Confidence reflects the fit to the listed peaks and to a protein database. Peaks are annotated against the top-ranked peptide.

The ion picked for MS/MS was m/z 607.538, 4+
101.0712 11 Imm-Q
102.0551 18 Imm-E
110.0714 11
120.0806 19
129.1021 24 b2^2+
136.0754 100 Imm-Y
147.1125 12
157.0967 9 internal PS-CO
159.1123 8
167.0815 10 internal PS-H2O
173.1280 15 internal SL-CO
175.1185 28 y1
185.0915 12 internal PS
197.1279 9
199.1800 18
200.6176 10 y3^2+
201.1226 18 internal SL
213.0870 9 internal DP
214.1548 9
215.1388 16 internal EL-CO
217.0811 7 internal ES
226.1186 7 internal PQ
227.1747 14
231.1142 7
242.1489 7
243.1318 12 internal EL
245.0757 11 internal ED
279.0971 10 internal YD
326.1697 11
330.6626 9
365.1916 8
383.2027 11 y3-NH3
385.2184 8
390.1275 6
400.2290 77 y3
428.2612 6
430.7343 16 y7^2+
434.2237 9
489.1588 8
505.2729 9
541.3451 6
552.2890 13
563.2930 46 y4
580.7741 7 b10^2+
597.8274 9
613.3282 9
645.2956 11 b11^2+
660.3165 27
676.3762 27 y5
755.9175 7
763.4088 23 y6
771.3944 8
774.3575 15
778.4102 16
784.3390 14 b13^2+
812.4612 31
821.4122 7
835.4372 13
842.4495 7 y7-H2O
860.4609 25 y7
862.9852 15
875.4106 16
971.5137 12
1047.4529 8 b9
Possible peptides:
1. KKESNSEDELEYDPSLYPQR, 99%
Mods: none
Elemental formula: C104H159N27O40
Calculated monoisotopic mass: 2426.1238 Da
Bond coverage: 10 of 19
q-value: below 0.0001
Order taken from the database: E3-E9, Y12-D13, P18-Q19

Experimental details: Taxon: Drosophila melanogaster. For digestion, trypsin was used. Fragmentation by HCD; spectra measured on Q Exactive.